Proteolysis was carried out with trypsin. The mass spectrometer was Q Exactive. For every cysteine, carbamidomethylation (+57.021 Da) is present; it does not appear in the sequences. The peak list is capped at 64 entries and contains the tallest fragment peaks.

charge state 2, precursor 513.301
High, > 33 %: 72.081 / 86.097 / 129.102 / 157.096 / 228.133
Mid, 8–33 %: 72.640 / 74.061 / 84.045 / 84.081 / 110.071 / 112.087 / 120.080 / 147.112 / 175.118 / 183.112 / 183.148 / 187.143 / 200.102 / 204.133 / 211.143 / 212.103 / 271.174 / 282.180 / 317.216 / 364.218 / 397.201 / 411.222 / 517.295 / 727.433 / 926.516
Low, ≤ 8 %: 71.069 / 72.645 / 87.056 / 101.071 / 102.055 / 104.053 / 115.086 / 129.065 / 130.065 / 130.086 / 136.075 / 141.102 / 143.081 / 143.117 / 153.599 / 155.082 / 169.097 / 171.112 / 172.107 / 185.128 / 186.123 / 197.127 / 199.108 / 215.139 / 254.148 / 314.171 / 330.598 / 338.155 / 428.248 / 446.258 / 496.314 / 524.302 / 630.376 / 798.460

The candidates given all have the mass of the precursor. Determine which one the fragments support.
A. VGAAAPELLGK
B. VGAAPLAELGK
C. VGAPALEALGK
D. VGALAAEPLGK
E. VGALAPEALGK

Option B. Looking at matched b and y ions, we get 9 for A, 12 for B, 9 for C, 7 for D and 8 for E.

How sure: very strong, 99%
Interpreted peaks: 72.081 (V immonium) | 84.045 (E-H2O immonium) | 84.081 (K-NH3 immonium) | 86.097 (L/I immonium) | 101.071 (internal GA-CO) | 102.055 (E immonium) | 115.086 (internal AA-CO) | 129.065 (internal GA) | 129.102 (a2) | 130.086 (y1-NH3) | 141.102 (internal AP-CO) | 143.081 (internal AA) | 143.117 (internal LG-CO) | 147.112 (y1) | 157.096 (b2) | 169.097 (internal AP) | 171.112 (internal LG) | 183.148 (internal PL-CO) | 185.128 (internal LA) | 186.123 (y2-H2O) | 200.102 (internal GAA) | 204.133 (y2) | 211.143 (internal PL) | 228.133 (b3) | 282.180 (internal APL) | 314.171 (internal LAE) | 317.216 (y3) | 364.218 (y7++) | 411.222 (internal PLAE) | 428.248 (y4-H2O) | 446.258 (y4) | 517.295 (y5) | 524.302 (internal PLAEL) | 630.376 (y6) | 727.433 (y7) | 798.460 (y8) | 926.516 (y10)